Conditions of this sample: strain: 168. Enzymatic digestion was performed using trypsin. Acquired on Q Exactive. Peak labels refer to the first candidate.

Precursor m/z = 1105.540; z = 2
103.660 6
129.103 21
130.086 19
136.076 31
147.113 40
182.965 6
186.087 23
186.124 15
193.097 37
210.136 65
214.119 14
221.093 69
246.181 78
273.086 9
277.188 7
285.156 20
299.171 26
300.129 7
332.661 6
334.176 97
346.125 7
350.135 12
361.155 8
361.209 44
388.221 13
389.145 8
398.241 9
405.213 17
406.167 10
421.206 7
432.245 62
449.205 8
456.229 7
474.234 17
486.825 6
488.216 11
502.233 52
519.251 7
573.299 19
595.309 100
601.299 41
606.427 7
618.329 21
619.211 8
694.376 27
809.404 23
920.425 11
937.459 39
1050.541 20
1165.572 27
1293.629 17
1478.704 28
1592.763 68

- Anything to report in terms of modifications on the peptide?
  Modifications to report: none.

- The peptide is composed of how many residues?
  The peptide is 20 residues long.

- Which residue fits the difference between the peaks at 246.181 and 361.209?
  Observed difference: 115.028. Matching residue: aspartate (D). Residue mass: 115.027.

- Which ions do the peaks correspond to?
  129.103 [y1-H2O], 130.086 [y1-NH3], 136.076 [imm(Y)], 147.113 [y1], 186.087 [internal AN], 186.124 [internal NV-CO], 193.097 [a2], 214.119 [internal NV], 221.093 [b2], 246.181 [y2], 285.156 [internal ANV], 299.171 [internal LAN], 300.129 [internal NGQ], 334.176 [b3], 350.135 [internal YAD], 361.209 [y3], 398.241 [internal LANV], 405.213 [b4], 432.245 [y4], 449.205 [internal DVYA], 502.233 [b5-NH3], 519.251 [b5], 595.309 [y5], 601.299 [b6-NH3], 618.329 [b6], 694.376 [y6], 809.404 [y7], 920.425 [y8-NH3], 937.459 [y8], 1050.541 [y9], 1165.572 [y10], 1293.629 [y11], 1478.704 [y13], 1592.763 [y14]

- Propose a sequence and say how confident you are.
  1. GYLANVNGQQDIQDVYADVK (99%)

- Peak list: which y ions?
  y1, y2, y3, y4, y5, y6, y7, y8, y9, y10, y11, y13 and y14.

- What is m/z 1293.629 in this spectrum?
  For m/z 1293.629, the assignment is y11: the last 11 residues (QDIQDVYADVK), charge 1+.

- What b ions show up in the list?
  b2, b3, b4, b5 and b6.

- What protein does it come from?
  Adenylate kinase (adk, P16304), residues 190 to 209.